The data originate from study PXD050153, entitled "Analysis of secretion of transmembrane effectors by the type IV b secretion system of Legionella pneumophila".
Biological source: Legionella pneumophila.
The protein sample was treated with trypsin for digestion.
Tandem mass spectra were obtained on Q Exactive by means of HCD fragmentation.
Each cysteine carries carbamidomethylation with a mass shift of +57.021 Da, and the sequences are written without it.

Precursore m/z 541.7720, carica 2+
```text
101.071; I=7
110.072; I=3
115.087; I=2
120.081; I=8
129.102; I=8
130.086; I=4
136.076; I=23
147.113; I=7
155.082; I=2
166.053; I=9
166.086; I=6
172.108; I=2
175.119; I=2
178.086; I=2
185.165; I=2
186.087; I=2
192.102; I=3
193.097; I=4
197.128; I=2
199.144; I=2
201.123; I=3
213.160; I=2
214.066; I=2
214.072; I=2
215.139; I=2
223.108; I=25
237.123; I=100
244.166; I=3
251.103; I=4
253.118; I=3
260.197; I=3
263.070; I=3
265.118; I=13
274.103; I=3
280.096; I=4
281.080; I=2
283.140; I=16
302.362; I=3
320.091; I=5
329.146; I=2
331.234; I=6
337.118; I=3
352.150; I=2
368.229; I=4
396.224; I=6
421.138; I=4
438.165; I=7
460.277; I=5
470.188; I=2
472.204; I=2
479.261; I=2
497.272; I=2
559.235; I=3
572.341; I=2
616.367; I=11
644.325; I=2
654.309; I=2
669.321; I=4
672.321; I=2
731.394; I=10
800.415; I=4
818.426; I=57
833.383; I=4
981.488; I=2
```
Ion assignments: 147.113 is y1 | 260.197 is y2 | 331.234 is y3 | 460.277 is y4 | 616.367 is y6 | 731.394 is y7 | 818.426 is y8 | 981.488 is y9 | 265.118 is b2 | 352.150 is b3 | 129.102 is y1-H2O | 130.086 is y1-NH3 | 800.415 is y8-H2O | 237.123 is a2 | 223.108 is int. YS-CO | 251.103 is int. YS | 136.076 is immonium Y
Candidate peptides:
* TYSN[Deamidated]GVEALK - firm
Mods: deamidation on N4
Chemical formula: C47H75N11O18
Precursor error: +0.3 ppm
Cleavages seen: 8 of 9
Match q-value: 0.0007
Order not shown by the fragments: G5-V6